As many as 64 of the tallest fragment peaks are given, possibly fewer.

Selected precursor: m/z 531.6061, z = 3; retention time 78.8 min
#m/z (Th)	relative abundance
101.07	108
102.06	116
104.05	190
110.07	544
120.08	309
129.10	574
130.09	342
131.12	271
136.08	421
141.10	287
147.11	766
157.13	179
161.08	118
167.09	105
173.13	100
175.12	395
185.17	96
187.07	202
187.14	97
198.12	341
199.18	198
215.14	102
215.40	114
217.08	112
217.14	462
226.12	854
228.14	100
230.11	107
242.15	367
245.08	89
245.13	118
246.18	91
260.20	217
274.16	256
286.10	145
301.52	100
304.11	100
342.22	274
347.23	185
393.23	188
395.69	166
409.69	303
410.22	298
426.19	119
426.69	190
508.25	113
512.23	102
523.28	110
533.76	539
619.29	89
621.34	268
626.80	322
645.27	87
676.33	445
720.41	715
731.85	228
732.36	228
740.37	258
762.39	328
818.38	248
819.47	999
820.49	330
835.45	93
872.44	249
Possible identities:
#1 IQVWH[Carbamidomethyl]AEHSGMLK: 85%
Monoisotopic mass: 1591.7929 Da
Precursor mass error: +2.2 ppm
Source protein: Ezrin (EZR, A0A8V0XUZ3)
Marked peaks: imm(Q) at 101.07; imm(E) at 102.06; imm(M) at 104.05; imm(H) at 110.07; y1-H2O at 129.10; y1-NH3 at 130.09; y1 at 147.11; b2 at 242.15; y2 at 260.20; y9²⁺ at 533.76; y10²⁺ at 626.80; y11²⁺ at 676.33; y12-NH3²⁺ at 731.85; y12-NH3²⁺+i at 732.36; y12²⁺ at 740.37; y8 at 872.44

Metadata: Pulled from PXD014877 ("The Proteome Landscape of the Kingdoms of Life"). A survey of the proteomes of about 100 taxonomically diverse organisms from all kingdoms of life (bacteria, archaea, protists, fungi, plants, animals), measured with one standardized workflow using a microstructured chromatography column. Eukaryotic digests were split into 8 high-pH reversed-phase fractions, while prokaryotes were measured as single runs. The data are used to compare proteome composition across species and to train peptide property prediction. Recorded for this sample: organism: Gallus gallus; fraction: high-pH fraction 7. Proteolysis: trypsin. Which instrument and fragmentation? Q Exactive and HCD.